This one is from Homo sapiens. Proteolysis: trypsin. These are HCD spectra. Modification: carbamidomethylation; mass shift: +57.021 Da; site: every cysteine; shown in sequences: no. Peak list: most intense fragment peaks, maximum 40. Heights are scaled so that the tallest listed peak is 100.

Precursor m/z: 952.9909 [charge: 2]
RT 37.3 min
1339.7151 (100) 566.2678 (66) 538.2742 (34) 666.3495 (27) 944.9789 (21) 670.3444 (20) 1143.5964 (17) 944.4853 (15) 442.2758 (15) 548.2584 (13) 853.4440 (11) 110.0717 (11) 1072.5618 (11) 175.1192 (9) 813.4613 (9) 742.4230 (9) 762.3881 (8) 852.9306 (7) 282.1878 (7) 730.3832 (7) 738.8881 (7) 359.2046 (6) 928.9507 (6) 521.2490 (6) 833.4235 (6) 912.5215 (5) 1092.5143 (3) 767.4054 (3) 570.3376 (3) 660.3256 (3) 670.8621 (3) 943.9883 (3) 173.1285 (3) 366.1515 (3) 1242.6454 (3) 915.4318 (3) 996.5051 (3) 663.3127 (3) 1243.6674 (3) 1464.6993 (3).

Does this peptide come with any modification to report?
Nope.

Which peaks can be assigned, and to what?
y13 at 1339.7151, b6 at 566.2678, a6 at 538.2742, parent-NH3++ M+1 at 944.9789, y11 at 1143.5964, parent-NH3++ at 944.4853, y4 at 442.2758, b6-H2O at 548.2584, imm H at 110.0717, y10 at 1072.5618, y1 at 175.1192, y8 at 813.4613, y7 at 742.4230, b8 at 762.3881, y17++ at 852.9306, y14-NH3++ at 730.3832, y14++ at 738.8881, b9 at 833.4235, y9 at 912.5215, b11 at 1092.5143, y15++ at 767.4054, y5 at 570.3376, parent-H2O++ at 943.9883, a2 at 173.1285, int(GNGH) at 366.1515, y12 at 1242.6454, b7 at 663.3127

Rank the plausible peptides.
SIGNGHPVACVAATQPVAR
Estimated confidence: confident

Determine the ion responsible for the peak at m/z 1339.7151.
The identity of the m/z 1339.7151 peak is y13: the last 13 residues (PVACVAATQPVAR), charge 1+.

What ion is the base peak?
m/z 1339.7151 is labelled y13, which refers to the last 13 residues (PVACVAATQPVAR), charge 1+.

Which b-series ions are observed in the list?
b6, b7, b8, b9 and b11.